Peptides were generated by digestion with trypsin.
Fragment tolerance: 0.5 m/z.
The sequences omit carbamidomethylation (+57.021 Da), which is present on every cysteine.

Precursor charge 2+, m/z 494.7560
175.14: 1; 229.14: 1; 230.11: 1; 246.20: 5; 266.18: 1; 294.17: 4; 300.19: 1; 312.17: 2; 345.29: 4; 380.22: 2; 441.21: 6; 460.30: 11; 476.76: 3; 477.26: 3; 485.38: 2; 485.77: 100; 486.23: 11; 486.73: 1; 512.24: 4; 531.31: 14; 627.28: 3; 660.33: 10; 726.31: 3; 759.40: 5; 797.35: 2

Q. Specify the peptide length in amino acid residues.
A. It has 9 residues.

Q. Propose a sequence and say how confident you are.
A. QTVEADVAR
P(correct): 0.99

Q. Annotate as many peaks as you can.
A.
175.14 → y1
229.14 → y2-NH3
246.20 → y2
312.17 → b3-NH3
345.29 → y3
380.22 → y7^2+
441.21 → b4-NH3
460.30 → y4
485.77 → p-H2O^2+
512.24 → b5-NH3
531.31 → y5
627.28 → b6-NH3
660.33 → y6
726.31 → b7-NH3
759.40 → y7
797.35 → b8-NH3